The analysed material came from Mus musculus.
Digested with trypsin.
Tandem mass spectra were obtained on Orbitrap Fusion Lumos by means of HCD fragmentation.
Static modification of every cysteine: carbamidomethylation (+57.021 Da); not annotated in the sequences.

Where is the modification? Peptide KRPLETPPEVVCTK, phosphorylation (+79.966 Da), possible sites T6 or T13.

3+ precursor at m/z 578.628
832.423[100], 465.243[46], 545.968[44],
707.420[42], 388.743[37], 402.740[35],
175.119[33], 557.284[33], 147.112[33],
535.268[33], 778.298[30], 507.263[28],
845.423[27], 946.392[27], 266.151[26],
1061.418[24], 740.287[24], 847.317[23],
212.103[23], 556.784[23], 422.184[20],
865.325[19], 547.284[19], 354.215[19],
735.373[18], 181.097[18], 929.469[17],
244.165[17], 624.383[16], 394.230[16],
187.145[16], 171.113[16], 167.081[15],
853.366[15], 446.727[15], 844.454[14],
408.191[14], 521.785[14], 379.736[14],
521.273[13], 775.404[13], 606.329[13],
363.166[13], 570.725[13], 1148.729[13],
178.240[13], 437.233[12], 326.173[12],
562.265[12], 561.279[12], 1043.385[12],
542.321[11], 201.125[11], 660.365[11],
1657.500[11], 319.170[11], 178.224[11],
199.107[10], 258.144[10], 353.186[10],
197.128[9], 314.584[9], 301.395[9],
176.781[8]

What is seen for y8++ at 465.243, y4 at 507.263 and y7 at 832.423 fits T6 and does not fit T13. site: T6 | peptide: KRPLET[Phospho]PPEVVCTK.

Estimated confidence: 99%
Peak assignments: 147.11 (y1), 326.17 (int. PEV), 354.22 (b6-H3PO4++), 402.74 (b7-H3PO4++), 408.19 (y3), 465.24 (y8++), 507.26 (y4), 545.97 (precursor-H3PO4+++), 606.33 (y5), 624.38 (b5), 707.42 (b6-H3PO4), 735.37 (y6), 832.42 (y7), 929.47 (y8)